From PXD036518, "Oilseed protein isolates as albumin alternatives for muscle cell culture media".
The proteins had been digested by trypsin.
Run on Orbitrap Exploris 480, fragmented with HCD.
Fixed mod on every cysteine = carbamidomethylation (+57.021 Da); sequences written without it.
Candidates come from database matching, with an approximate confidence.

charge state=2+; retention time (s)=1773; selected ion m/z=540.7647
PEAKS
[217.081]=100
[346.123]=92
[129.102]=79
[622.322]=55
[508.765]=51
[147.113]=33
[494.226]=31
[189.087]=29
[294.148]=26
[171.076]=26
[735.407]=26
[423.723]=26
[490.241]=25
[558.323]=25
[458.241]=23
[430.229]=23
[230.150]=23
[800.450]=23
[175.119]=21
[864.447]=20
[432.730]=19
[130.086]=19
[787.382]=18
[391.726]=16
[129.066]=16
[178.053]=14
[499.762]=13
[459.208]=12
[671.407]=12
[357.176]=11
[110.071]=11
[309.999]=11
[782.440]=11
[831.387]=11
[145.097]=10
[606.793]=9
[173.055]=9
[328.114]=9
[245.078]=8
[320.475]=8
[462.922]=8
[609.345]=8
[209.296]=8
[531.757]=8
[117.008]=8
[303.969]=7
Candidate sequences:
  TDEIKAEM[Oxidation]K - 0.99
Elemental formula: C44H77N11O18S | Calculated monoisotopic mass: 1079.5169 Da | Explained intensity: 78% | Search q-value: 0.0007 | Observed mass: 1079.515 Da
Interpreted peaks: 129.102 [y1-18]; 130.086 [y1-17]; 147.113 [y1]; 189.087 [a2]; 217.081 [b2]; 230.150 [y2-64]; 245.078 [internal DE]; 294.148 [y2]; 328.114 [b3-18]; 346.123 [b3]; 423.723 [y7-18(2+)]; 430.229 [y4-64]; 432.730 [y7(2+)]; 458.241 [y8-64(2+)]; 459.208 [b4]; 490.241 [y8(2+)]; 494.226 [y4]; 508.765 [precursor-64(2+)]; 531.757 [precursor-18(2+)]; 558.323 [y5-64]; 622.322 [y5]; 671.407 [y6-64]; 735.407 [y6]; 787.382 [b7]; 800.450 [y7-64]; 864.447 [y7]